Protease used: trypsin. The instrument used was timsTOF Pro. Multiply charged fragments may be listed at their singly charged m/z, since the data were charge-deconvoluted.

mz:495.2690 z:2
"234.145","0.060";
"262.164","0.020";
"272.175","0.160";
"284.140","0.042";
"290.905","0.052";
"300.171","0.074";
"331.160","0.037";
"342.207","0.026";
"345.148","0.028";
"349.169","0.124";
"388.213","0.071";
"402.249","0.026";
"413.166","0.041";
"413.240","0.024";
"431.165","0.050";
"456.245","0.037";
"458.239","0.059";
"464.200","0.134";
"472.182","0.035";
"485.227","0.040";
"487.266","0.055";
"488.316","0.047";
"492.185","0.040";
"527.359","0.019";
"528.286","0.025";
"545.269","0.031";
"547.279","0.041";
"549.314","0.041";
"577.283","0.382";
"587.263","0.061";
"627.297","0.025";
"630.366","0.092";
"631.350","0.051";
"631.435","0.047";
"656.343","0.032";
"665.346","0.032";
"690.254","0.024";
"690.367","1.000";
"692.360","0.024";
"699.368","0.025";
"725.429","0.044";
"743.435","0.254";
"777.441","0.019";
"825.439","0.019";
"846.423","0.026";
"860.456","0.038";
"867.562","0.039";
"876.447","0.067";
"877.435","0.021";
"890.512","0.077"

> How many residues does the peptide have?
It contains 8 residues.

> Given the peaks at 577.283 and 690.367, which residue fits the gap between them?
The residue matching the gap of 113.084 is leucine or isoleucine (L/I), residue mass 113.084.

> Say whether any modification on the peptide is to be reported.
Negative.

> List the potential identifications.
LWLLDDSK (confident)

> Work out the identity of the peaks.
234.145 y2 | 272.175 a2 | 300.171 b2 | 331.160 y3-H2O | 349.169 y3 | 464.200 y4 | 528.286 internal WLLD | 577.283 y5 | 690.367 y6 | 876.447 y7

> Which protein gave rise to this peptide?
SH2/SH3 adapter protein NCK1 (NCK1, P16333), residues 29 to 36 (shared; other genes: 1).

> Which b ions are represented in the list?
b2.

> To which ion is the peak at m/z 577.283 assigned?
The signal at m/z 577.283 corresponds to y5, namely the last 5 residues (LDDSK), charge 1+.

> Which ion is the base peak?
m/z 690.367 is y6: the last 6 residues (LLDDSK), charge 1+.